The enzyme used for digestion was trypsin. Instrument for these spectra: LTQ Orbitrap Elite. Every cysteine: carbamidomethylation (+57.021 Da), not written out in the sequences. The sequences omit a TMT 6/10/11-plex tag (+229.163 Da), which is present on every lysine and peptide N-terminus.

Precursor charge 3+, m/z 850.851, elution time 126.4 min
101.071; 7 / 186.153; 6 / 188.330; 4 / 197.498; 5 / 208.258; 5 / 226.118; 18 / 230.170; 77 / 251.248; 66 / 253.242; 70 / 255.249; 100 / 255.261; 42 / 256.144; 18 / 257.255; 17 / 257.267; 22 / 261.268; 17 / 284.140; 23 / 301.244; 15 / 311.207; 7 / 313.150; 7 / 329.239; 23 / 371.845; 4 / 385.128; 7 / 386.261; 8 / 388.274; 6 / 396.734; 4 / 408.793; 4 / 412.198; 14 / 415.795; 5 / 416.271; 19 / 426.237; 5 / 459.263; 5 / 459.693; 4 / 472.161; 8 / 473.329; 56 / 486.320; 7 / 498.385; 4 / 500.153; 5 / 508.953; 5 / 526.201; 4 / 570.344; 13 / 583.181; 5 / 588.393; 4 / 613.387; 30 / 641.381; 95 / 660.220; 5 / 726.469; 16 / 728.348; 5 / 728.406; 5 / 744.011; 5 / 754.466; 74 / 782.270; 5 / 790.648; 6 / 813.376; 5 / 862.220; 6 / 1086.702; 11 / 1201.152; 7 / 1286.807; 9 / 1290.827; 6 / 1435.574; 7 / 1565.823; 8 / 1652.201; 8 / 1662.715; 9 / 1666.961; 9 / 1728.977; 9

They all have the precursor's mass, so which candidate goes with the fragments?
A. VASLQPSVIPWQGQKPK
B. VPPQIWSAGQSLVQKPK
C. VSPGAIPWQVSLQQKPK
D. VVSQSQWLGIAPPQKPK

Select C (VSPGAIPWQVSLQQKPK). The b and y ion matches total 3 for A, 3 for B, 8 for C and 3 for D.

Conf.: 0.99
Peak assignments: 101.071 = immonium Q, 226.118 = PGA internal, 230.170 = tag ion, 301.244 = a1, 313.150 = SPGA internal, 329.239 = b1, 388.274 = a2, 412.198 = PWQ internal, 415.795 = y3^2+, 416.271 = b2, 473.329 = y2, 570.344 = b4, 613.387 = a5, 641.381 = b5, 726.469 = a6, 754.466 = b6, 1086.702 = y5